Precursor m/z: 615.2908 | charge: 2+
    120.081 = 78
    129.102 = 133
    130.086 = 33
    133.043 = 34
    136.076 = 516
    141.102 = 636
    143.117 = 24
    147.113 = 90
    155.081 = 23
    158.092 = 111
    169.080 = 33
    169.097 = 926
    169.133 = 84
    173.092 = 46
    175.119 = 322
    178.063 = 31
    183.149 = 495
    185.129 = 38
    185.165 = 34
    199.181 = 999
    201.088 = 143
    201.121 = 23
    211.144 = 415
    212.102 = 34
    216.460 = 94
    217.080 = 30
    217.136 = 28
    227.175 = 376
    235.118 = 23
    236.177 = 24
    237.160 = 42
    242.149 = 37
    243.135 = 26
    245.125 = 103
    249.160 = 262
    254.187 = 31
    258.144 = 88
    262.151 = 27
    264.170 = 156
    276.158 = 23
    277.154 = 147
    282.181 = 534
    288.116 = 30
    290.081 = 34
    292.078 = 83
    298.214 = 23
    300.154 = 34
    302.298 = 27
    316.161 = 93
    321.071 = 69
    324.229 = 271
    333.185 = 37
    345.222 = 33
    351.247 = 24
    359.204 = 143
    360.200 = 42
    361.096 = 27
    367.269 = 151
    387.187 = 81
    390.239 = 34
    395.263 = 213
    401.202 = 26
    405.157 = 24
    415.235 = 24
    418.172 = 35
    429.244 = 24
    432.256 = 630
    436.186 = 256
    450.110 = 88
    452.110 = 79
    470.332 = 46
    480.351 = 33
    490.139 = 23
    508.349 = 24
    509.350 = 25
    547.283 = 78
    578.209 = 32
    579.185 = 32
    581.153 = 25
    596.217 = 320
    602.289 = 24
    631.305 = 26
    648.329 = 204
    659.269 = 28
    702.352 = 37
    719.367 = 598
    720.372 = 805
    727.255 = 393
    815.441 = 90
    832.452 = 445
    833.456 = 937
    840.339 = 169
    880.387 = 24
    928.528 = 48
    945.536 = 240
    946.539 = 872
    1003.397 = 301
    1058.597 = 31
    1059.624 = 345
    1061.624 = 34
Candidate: LIYIMC[Carbamidomethyl]C[Carbamidomethyl]EK [0.99]
Formula: C53H88N12O15S3; Calculated monoisotopic mass: 1228.5654 Da; Cleavages seen: 7 of 8; Species: Mus musculus; Residues whose order the peaks leave open: none
Ion assignments:
- y(1), 147.113
- y(2), 276.158
- y(3), 436.186
- y(4), 596.217
- y(5), 727.255
- y(6), 840.339
- y(7), 1003.397
- b(2), 227.175
- b(3), 390.239
- y(1)-H2O, 129.102
- y(1)-NH3, 130.086
- y(2)-H2O, 258.144
- y(3)-H2O, 418.172
- y(4)-H2O, 578.209
- y(4)-NH3, 579.185
- a(2), 199.181
- internal C[Carbamidomethyl]C[Carbamidomethyl]E, 450.110
- internal MC[Carbamidomethyl]C[Carbamidomethyl], 452.110
- internal MC[Carbamidomethyl]C[Carbamidomethyl]E, 581.153
- imm C(cam), 133.043
- imm Y, 136.076
Looks chimeric with: APILIATDVASR/2 at m/z 613.86, with b(2) 169.097, y(1) 175.119, y(2) 262.151, b(3) 282.181, y(3) 333.185, b(4) 395.263, y(4) 432.256, b(5) 508.349, y(5) 547.283, y(6) 648.329, y(7) 719.367, y(8) 832.452, y(9) 945.536

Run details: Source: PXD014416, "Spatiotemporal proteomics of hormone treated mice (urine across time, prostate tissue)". Organism of origin: Mus musculus. Protease: trypsin. MS instrument: Q Exactive | fragmentation: HCD.